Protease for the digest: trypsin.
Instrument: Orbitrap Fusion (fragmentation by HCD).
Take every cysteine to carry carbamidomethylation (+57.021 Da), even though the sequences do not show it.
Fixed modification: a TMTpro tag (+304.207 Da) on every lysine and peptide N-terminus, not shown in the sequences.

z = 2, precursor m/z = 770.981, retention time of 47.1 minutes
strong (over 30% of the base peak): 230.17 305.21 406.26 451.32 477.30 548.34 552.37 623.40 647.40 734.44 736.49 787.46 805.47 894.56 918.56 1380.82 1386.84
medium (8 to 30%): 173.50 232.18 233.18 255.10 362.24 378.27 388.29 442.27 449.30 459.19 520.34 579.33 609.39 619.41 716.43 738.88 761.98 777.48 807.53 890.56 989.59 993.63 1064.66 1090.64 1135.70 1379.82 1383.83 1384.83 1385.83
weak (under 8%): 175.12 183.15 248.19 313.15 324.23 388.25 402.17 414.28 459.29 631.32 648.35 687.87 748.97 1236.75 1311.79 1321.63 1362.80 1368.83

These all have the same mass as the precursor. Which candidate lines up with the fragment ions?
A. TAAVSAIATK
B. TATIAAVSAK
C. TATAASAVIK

A; TAAVSAIATK. Looking at matched b and y ions, we get 18 for A, 7 for B and 6 for C.

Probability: 0.99
Peak labels:
cleaved tag: 305.21
a1: 378.27
b1: 406.26
a2: 449.30
y1: 451.32
b2-H2O: 459.29
b2: 477.30
a3: 520.34
b3: 548.34
y2: 552.37
a4: 619.41
y3: 623.40
b4: 647.40
b5-H2O: 716.43
b5: 734.44
y4: 736.49
prec-H2O^2: 761.98
a6: 777.48
b6-H2O: 787.46
b6: 805.47
y5: 807.53
a7: 890.56
y6: 894.56
b7: 918.56
b8: 989.59
y7: 993.63
y8: 1064.66
b9: 1090.64
y9: 1135.70